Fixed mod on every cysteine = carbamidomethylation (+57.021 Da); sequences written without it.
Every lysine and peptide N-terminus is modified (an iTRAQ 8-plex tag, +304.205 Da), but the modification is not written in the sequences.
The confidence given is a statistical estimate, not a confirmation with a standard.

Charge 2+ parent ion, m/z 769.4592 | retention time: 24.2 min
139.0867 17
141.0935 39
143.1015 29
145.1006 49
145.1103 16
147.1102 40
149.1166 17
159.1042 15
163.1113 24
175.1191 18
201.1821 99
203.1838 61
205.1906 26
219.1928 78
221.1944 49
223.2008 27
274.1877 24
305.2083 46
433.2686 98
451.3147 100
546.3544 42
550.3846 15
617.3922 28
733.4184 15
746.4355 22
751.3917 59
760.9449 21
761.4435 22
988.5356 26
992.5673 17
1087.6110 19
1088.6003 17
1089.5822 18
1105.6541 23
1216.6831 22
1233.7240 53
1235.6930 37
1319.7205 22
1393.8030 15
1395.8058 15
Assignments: 451.3147 [y1 +K] | 550.3846 [y2 +V] | 992.5673 [y6] | 1105.6541 [y7 +L] | 433.2686 [b1 +Q] | 546.3544 [b2 +L] | 617.3922 [b3 +A] | 746.4355 [b4 +E] | 988.5356 [b6 +NQ] | 1087.6110 [b7 +V] | 760.9449 [parent-NH3^2+] | 761.4435 [parent-NH3^2+ isotope]
Candidate peptides:
1. QLAENQVK	99%
Formula: C53[13C]14H116N18[15N]2O20
Theoretical neutral mass: 1536.9085 Da
Explained intensity: 31%
Bonds covered: 6 of 7
Protein match: protein-serine/threonine phosphatase (C7M84_023781, A0A3R7SZH9)
Protein positions: 16-23
Measured neutral mass: 1536.904 Da
Residues the ladder does not order: N5-Q6

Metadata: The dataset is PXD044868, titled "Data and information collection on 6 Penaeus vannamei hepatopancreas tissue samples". The biological material was derived from Penaeus vannamei. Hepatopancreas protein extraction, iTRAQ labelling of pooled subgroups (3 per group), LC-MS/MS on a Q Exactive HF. Recorded for this sample: material: hepatopancreas; treatment: white spot syndrome virus infection; time: 12 h post infection. The digestion used trypsin. Note that the instrument was Q Exactive HF.